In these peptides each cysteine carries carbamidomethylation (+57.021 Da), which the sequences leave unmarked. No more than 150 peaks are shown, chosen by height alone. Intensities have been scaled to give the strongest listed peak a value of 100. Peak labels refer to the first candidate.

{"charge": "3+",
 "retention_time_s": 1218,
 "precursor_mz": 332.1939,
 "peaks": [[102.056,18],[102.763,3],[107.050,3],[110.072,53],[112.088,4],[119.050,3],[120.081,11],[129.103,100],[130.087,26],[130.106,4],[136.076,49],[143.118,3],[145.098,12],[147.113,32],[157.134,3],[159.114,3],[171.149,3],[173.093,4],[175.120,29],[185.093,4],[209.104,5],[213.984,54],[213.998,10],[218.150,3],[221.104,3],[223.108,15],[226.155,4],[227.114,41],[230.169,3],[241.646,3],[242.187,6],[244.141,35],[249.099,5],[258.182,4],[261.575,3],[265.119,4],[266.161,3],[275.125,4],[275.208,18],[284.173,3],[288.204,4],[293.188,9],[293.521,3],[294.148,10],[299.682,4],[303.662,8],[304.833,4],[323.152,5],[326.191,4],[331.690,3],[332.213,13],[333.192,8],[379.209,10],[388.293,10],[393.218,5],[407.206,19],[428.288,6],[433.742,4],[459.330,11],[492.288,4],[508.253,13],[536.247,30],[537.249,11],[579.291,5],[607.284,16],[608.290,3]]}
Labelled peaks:
ion	m/z
immonium E	102.056
immonium R-17	112.088
y1-18	129.103
y1-17	130.087
y1-18 13C	130.106
immonium Y	136.076
y1	147.113
b2-17	227.114
y4^2	230.169
LK internal	242.187
b2	244.141
y2-17	258.182
y2	275.208
parent-18^3	326.191
a3	379.209
y3	388.293
b3	407.206
y4	459.330
a4	508.253
b4	536.247
b4 13C	537.249
a5	579.291
b5	607.284
b5 13C	608.290
Peptide matches:
1. SRYEALKK - very high
Modifications: none | Chemical formula: C44H75N13O13 | Precursor error: -0.9 ppm | Cleavages seen: 6 of 7 | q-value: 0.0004 | Species: Homo sapiens | Precursor neutral mass: 993.560 Da | Order not shown by the fragments: S1-R2

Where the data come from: Sample details: material: SDS-PAGE gel band of immunoprecipitate; treatment: immunoprecipitation with monoclonal antibody; extract: antibody pull-down, in-gel digest. Proteins were subjected to digestion with trypsin. These are HCD spectra.